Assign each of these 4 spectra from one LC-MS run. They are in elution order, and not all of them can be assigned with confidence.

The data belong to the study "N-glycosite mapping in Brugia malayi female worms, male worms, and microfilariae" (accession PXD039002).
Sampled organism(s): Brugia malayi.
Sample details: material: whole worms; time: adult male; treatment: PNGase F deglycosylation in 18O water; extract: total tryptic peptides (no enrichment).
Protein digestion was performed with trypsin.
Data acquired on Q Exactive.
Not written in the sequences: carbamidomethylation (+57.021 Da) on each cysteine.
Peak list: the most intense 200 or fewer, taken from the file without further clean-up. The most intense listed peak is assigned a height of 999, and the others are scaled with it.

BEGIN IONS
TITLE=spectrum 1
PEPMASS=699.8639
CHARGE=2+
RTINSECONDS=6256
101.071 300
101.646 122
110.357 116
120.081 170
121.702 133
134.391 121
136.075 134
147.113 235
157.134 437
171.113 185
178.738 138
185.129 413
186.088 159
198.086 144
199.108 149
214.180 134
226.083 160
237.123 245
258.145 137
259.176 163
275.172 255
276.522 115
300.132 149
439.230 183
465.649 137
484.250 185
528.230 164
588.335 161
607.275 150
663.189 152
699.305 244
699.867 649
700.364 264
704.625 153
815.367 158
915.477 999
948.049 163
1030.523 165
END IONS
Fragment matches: y1+ at 147.113 | y2+ at 275.172 | y5+ at 588.335 | y8+ at 915.477 | b2+ at 185.129 | b5+ at 484.250 | y2-NH3+ at 258.145 | a2+ at 157.134 | prec++ at 699.867 | int. GQN at 300.132 | int. PTEAE at 528.230 | immonium Q at 101.071 | prec++ isotope at 700.364
Sequence: ALGQNPTEAEIQK, probability 90%
Modifications: none
Monoisotopic mass: 1397.7151 Da
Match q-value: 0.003

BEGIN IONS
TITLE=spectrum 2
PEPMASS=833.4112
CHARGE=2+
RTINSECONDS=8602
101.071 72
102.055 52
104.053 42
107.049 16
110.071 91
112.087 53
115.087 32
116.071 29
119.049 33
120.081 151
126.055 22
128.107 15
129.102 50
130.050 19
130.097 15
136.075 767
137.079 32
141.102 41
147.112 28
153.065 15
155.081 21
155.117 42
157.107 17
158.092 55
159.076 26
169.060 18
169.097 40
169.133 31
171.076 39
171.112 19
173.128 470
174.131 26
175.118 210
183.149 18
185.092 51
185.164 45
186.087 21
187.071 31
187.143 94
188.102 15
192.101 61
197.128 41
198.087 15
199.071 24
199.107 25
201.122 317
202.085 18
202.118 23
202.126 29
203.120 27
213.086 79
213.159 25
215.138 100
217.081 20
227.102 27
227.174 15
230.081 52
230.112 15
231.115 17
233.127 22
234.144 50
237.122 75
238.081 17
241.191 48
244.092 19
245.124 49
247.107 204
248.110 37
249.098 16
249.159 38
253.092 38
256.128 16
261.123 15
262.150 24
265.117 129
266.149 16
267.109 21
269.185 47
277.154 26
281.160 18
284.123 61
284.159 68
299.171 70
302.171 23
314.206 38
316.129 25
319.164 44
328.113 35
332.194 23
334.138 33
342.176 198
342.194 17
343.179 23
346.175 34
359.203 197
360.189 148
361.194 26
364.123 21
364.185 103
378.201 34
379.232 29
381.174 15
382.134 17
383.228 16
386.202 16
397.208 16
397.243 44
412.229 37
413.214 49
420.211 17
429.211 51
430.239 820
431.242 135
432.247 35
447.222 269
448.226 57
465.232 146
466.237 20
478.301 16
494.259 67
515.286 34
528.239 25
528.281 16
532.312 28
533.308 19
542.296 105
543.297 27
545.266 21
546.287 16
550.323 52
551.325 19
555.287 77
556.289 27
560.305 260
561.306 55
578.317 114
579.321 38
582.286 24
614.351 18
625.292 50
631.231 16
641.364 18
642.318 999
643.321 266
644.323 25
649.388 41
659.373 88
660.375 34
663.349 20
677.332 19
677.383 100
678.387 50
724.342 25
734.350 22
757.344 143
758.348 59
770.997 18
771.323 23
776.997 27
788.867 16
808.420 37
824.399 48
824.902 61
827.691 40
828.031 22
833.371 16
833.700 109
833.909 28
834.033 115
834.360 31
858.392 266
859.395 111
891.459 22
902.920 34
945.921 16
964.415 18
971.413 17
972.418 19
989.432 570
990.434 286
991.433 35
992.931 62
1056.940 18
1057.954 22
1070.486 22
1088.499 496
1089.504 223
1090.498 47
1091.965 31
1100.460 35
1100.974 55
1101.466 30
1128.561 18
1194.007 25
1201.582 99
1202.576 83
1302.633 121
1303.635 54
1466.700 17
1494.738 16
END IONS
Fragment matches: y1+ at 175.118 | y2+ at 262.150 | y3+ at 359.203 | y4+ at 430.239 | y5+ at 545.266 | y6+ at 642.318 | y7+ at 757.344 | y8+ at 858.392 | y9+ at 989.432 | y10+ at 1088.499 | y11+ at 1201.582 | y12+ at 1302.633 | b2+ at 201.122 | b3+ at 364.185 | b4+ at 465.232 | b5+ at 578.317 | b6+ at 677.383 | b7+ at 808.420 | y1-H2O+ at 157.107 | y1-NH3+ at 158.092 | y2-NH3+ at 245.124 | y3-NH3+ at 342.176 | y4-H2O+ at 412.229 | y4-NH3+ at 413.214 | y5-NH3+ at 528.239 | y6-NH3+ at 625.292 | y9-H2O+ at 971.413 | y10-H2O+ at 1070.486 | y13-H2O++ at 724.342 | b3-H2O+ at 346.175 | b4-H2O+ at 447.222 | b5-H2O+ at 560.305 | b6-H2O+ at 659.373 | b8-H2O+ at 891.459 | a2+ at 173.128 | a5+ at 550.323 | a6+ at 649.388 | prec-H2O++ at 824.399 | prec-NH3++ at 824.902 | int. AP-CO at 141.102 | int. DA-CO at 159.076 | int. AP at 169.097 | int. PS at 185.092 | int. LV-CO at 185.164 | int. DA at 187.071 | int. TL-CO at 187.143 | int. TL-H2O at 197.128 | int. TD-H2O at 199.071 | int. VM-CO at 203.120 | int. DP at 213.086 | int. LV at 213.159 | int. TL at 215.138 | int. TD at 217.081 | int. VM at 231.115 | int. YT-CO at 237.122 | int. YT-H2O at 247.107 | int. LY-CO at 249.159 | int. APS at 256.128 | int. YT at 265.117 | int. LY at 277.154 | int. PDA at 284.123 | int. TLV at 314.206 | int. DPD at 328.113 | int. LYT-H2O at 360.189 | int. LYT at 378.201 | int. PDAP at 381.174 | immonium M at 104.053 | immonium R-NH3 at 112.087 | immonium Y at 136.075 | immonium Y isotope at 137.079 | a2+ isotope at 174.131 | b2+ isotope at 202.126 | int. YT-H2O isotope at 248.110 | y3-NH3+ isotope at 343.179 | int. LYT-H2O isotope at 361.194 | y4+ isotope at 431.242 | y4+ 2nd isotope at 432.247 | b4-H2O+ isotope at 448.226 | b4+ isotope at 466.237 | a5+ isotope at 551.325 | b5-H2O+ isotope at 561.306 | b5+ isotope at 579.321 | y6+ isotope at 643.321 | y6+ 2nd isotope at 644.323 | b6-H2O+ isotope at 660.375 | b6+ isotope at 678.387 | y7+ isotope at 758.348 | y8+ isotope at 859.395 | y9-H2O+ isotope at 972.418 | y9+ isotope at 990.434 | y9+ 2nd isotope at 991.433 | y10+ isotope at 1089.504 | y10+ 2nd isotope at 1090.498 | y11+ isotope at 1202.576 | y12+ isotope at 1303.635
Sequence: SLYTLVMTDPDAPSR, probability 99%
Modifications: none
Monoisotopic mass: 1664.8080 Da
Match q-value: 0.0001

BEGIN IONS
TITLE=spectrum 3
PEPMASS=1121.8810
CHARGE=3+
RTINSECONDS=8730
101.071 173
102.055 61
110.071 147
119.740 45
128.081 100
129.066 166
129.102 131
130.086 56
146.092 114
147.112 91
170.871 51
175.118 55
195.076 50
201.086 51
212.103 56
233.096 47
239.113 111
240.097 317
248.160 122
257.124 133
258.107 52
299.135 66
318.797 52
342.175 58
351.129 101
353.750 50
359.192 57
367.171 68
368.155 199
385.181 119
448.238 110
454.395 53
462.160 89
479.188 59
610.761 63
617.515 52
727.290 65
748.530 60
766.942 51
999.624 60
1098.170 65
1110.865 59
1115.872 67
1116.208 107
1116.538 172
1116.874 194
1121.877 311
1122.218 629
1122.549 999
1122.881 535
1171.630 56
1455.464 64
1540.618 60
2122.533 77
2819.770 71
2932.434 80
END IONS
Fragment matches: y1+ at 147.112 | y2+ at 248.160 | y4+ at 448.238 | b2+ at 257.124 | b3+ at 385.181 | y1-H2O+ at 129.102 | y1-NH3+ at 130.086 | y3-H2O+ at 359.192 | b2-H2O+ at 239.113 | b2-NH3+ at 240.097 | b3-H2O+ at 367.171 | b3-NH3+ at 368.155 | a1+ at 101.071 | prec-H2O+++ at 1115.872 | prec+++ at 1121.877 | int. AE at 201.086 | int. TM at 233.096 | int. EQ at 258.107 | int. QNV at 342.175 | immonium E at 102.055 | immonium H at 110.071 | prec-H2O+++ isotope at 1116.208 | prec-H2O+++ 2nd isotope at 1116.538 | prec-H2O+++ 3rd isotope at 1116.874 | prec+++ isotope at 1122.218 | prec+++ 2nd isotope at 1122.549 | prec+++ 3rd isotope at 1122.881
Sequence: QQQQQQQQQQQHVTMVEQNVVEQIAETK, probability 60%

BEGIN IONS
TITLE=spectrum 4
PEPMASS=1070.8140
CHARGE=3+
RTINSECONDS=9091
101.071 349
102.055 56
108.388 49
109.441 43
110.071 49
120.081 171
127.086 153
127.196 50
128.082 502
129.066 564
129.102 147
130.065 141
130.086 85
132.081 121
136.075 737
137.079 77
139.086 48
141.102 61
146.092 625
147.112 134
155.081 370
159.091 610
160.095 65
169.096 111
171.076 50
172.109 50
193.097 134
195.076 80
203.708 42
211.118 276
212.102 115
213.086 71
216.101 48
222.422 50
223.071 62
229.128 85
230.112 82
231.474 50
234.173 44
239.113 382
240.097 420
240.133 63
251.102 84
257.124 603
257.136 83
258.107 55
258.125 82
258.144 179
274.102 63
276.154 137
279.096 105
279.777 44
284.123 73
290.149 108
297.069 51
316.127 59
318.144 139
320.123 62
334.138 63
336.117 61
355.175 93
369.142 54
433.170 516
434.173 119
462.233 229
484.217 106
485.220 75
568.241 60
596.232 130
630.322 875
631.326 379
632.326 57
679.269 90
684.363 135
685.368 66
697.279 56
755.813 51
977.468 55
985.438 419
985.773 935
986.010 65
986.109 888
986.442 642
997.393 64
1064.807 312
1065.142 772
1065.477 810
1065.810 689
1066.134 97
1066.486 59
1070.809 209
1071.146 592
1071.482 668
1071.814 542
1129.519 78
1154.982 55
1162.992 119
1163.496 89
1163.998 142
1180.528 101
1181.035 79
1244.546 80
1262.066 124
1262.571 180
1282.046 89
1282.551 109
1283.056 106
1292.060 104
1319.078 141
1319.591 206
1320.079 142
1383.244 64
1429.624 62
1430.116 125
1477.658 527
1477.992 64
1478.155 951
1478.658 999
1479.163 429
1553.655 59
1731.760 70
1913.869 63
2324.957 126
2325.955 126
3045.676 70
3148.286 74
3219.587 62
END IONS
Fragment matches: y1+ at 147.112 | y2+ at 276.154 | y3+ at 462.233 | y5+ at 630.322 | y18++ at 1129.519 | y21++ at 1319.078 | y24++ at 1477.658 | y24+++ at 985.438 | b2+ at 257.124 | y1-H2O+ at 129.102 | y1-NH3+ at 130.086 | y2-H2O+ at 258.144 | b2-H2O+ at 239.113 | b2-NH3+ at 240.097 | b21-H2O++ at 1282.046 | a1+ at 101.071 | a2+ at 229.128 | prec-H2O+++ at 1064.807 | prec-NH3+++ at 1065.142 | prec+++ at 1070.809 | int. PG-CO at 127.086 | int. PA-CO at 141.102 | int. PG at 155.081 | int. PA at 169.096 | int. TQ-H2O at 212.102 | int. DP at 213.086 | int. TQ at 230.112 | int. YD-CO at 251.102 | int. QE at 258.107 | int. AW at 258.125 | int. YD at 279.096 | int. DPA at 284.123 | int. EW at 316.127 | int. PGY at 318.144 | int. GYD at 336.117 | int. PAW at 355.175 | int. PGYD at 433.170 | int. PAWE at 484.217 | int. PGYDY at 596.232 | int. PGYDYT at 697.279 | immonium E at 102.055 | immonium Y at 136.075 | immonium W at 159.091 | immonium Y isotope at 137.079 | immonium W isotope at 160.095 | int. PGYD isotope at 434.173 | y5+ isotope at 631.326 | y5+ 2nd isotope at 632.326 | y24+++ isotope at 985.773 | y24+++ 2nd isotope at 986.109 | y24+++ 3rd isotope at 986.442 | prec-NH3+++ isotope at 1065.477 | prec-NH3+++ 2nd isotope at 1065.810 | prec+++ isotope at 1071.146 | prec+++ 2nd isotope at 1071.482 | prec+++ 3rd isotope at 1071.814 | b21-H2O++ isotope at 1282.551 | b21-H2O++ 2nd isotope at 1283.056 | y21++ isotope at 1319.591 | y24++ isotope at 1478.155 | y24++ 2nd isotope at 1478.658 | y24++ 3rd isotope at 1479.163
Sequence: QQPGYDYTQQEEEWDREGLLDPAWEK, probability 90%
Modifications: none
Monoisotopic mass: 3209.4214 Da
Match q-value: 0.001